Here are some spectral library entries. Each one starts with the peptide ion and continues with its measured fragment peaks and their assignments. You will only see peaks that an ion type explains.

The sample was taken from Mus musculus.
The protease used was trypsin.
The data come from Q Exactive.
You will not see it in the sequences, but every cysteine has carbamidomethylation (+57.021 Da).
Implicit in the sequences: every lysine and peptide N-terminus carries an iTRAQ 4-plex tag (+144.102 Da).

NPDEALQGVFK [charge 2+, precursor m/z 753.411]
120.081 | 13.7 (imm F)
145.108 | 68.0 (tag ion)
213.087 | 20.2 (internal PD)
231.157 | 26.9 (a1)
242.150 | 5.2 (internal LQ)
245.076 | 6.1 (internal DE)
259.152 | 89.6 (b1)
285.156 | 5.8 (internal QGV)
291.214 | 88.8 (y1)
299.171 | 5.0 (internal LQG)
316.113 | 9.8 (internal DEA)
342.129 | 22.6 (internal PDE)
413.166 | 30.1 (internal PDEA)
438.283 | 100.0 (y2)
471.232 | 29.6 (b3)
526.251 | 9.9 (internal PDEAL)
537.352 | 18.8 (y3)
594.374 | 61.1 (y4)
600.274 | 23.2 (b4)
671.312 | 33.2 (b5)
705.407 | 30.9 (y5-NH3)
722.432 | 18.6 (y5)
784.396 | 11.6 (b6)
835.515 | 18.9 (y6)
906.552 | 13.9 (y7)
912.453 | 6.1 (b7)
969.471 | 7.2 (b8)
1017.591 | 5.1 (y8-H2O)
1035.599 | 10.3 (y8)
1150.623 | 6.8 (y9)
1247.675 | 23.8 (y10)
ID confidence: confident